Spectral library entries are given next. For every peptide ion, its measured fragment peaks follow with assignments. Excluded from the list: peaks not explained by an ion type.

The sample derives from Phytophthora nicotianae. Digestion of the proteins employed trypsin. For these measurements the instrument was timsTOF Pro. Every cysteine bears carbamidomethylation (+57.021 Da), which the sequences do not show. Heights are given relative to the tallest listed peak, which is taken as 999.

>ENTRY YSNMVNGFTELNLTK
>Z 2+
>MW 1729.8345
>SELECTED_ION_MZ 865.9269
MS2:
347.137 <16> <b3-H2O+>
361.247 <11> <y3+>
365.147 <63> <b3+>
420.193 <40> <NGFT internal>
432.196 <23> <SNMV internal>
468.192 <30> <a4+>
475.290 <29> <y4+>
496.187 <80> <b4+>
567.266 <54> <a5+>
577.247 <13> <b5-H2O+>
578.233 <38> <b5-NH3+>
595.258 <117> <b5+>
692.270 <28> <b6-NH3+>
709.303 <56> <b6+>
717.419 <59> <y6+>
732.364 <25> <y13-NH3++>
749.296 <21> <b7-NH3+>
766.325 <15> <b7+>
818.463 <121> <y7+>
856.923 <28> <precursor-H2O++>
896.361 <24> <b8-NH3+>
913.397 <19> <b8+>
965.539 <46> <y8+>
1022.551 <166> <y9+>
1119.575 <15> <y10-NH3+>
1136.600 <321> <y10+>
1143.500 <14> <b10+>
1235.676 <120> <y11+>
1256.571 <11> <b11+>
1366.709 <24> <y12+>
1730.848 <999> <precursor+>
$$$$
Confidence: 99%